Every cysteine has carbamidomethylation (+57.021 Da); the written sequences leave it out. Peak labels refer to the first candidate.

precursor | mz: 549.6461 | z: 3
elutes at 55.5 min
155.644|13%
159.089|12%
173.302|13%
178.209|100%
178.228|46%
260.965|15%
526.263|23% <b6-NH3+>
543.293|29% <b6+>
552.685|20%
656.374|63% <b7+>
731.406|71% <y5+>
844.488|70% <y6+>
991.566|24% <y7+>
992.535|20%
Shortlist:
- KSGVGNIFIK(+114.04)NLDK (probable, 85%)
- none of these (outside chance, 15%)
Molecular formula: C73H123N21O22
Share of listed intensity explained: 54%
Bond coverage: 4 of 13
Stretches of unproven order: K1-N6, K10-K14

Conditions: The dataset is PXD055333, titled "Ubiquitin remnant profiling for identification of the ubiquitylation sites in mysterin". Material from Homo sapiens was analysed. The sample: strain: HEK293T; material: cells; genotype: mysterin RING finger and ATPase mutant (H4014N/K2426A/K2775A) overexpression; extract: K-ε-GG ubiquitin remnant peptide enrichment. Proteolysis was carried out with trypsin. MS/MS on Orbitrap Fusion Lumos, fragmentation by HCD.